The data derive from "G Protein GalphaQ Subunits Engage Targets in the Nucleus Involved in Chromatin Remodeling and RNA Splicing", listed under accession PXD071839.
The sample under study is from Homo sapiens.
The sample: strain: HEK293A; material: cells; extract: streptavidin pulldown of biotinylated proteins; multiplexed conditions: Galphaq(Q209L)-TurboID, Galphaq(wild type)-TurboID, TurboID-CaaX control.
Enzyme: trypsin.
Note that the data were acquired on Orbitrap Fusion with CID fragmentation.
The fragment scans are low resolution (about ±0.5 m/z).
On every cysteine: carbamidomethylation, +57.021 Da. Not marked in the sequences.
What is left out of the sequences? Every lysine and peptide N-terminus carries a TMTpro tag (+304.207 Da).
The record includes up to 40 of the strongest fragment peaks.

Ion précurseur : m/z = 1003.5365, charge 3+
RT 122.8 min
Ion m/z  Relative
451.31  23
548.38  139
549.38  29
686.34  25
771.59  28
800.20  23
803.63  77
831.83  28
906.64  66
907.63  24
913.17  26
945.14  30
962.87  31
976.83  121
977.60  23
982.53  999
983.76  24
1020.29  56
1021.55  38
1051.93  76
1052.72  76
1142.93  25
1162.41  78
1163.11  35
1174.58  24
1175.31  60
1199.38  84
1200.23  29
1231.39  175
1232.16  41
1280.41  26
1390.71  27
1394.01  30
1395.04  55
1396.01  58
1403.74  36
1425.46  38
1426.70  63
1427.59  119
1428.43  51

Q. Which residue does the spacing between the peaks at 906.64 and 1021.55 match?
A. A difference of 114.91 is observed; it matches aspartate (D), residue mass 115.03.

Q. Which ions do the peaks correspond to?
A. y1 +K (451.31); y2 +P (548.38); y5 +MNL (906.64); y6 +D (1021.55); y10 (1403.74); y16²⁺ (1162.41); b3 +FSM[Oxidation] (686.34); b9²⁺ (803.63); b12²⁺ +GPE (945.14); b16²⁺ (1174.58); b17²⁺ +L (1231.39); y2 iso1 (549.38); y5 iso1 (907.63)

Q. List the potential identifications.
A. FSM[Oxidation]PGFKGEGPEVDMNLPK (confidence 99%)

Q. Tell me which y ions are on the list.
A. y1, y2, y5, y6, y10 and y16.